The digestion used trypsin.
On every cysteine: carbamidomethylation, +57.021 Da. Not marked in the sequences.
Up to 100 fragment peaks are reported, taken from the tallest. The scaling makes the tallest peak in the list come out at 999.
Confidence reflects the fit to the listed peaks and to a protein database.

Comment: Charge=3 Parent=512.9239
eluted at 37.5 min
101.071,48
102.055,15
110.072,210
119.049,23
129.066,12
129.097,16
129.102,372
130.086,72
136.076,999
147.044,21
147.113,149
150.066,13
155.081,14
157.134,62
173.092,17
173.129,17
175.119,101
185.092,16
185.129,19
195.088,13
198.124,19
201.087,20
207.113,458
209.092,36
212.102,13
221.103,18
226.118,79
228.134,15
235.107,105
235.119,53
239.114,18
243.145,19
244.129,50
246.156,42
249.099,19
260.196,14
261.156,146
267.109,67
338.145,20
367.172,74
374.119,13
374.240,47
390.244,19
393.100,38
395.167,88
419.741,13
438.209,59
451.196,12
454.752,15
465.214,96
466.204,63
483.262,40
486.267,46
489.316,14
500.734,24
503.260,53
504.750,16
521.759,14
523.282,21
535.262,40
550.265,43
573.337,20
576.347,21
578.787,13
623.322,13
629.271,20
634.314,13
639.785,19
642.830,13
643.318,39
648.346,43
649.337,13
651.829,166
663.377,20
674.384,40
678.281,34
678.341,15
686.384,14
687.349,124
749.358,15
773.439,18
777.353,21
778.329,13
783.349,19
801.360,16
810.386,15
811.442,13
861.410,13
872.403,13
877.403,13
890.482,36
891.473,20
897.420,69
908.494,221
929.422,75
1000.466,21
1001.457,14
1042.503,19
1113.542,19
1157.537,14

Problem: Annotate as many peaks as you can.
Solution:
147.113 → y1 +K
261.156 → y2 +N
374.240 → y3 +I
573.337 → y5 +AQ
674.384 → y6 +T
811.442 → y7 +H
908.494 → y8 +P
454.752 → y8++
523.282 → y9++ +H
623.322 → y11++ +AE
651.829 → y12++ +G
687.349 → y13++ +A
235.107 → b2 +YA
629.271 → b6
129.102 → y1-H2O
130.086 → y1-NH3
243.145 → y2-H2O
244.129 → y2-NH3
890.482 → y8-H2O
891.473 → y8-NH3
642.830 → y12-H2O++
643.318 → y12-NH3++
678.341 → y13-H2O++
207.113 → a2
129.066 → internal AG
155.081 → internal TA-H2O
173.092 → internal TA
201.087 → internal AE
221.103 → internal HT-H2O
228.134 → internal IN
235.119 → internal HP
239.114 → internal HT
249.099 → internal EH-H2O
267.109 → internal EH
338.145 → internal AEH
395.167 → internal GAEH
438.209 → internal HTAQ
535.262 → internal PHTAQ
648.346 → internal PHTAQI
101.071 → immonium Q
102.055 → immonium E
110.072 → immonium H
136.076 → immonium Y

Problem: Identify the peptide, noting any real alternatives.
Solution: {"YAGAEHPHTAQINK": 0.99}

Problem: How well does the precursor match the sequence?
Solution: By calculation the m/z is 512.9233, which means an error of +1.2 ppm.

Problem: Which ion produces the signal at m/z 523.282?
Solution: The signal at m/z 523.282 corresponds to y9++, namely the last 9 residues (HPHTAQINK), charge 2+.

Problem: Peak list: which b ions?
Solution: b2 and b6.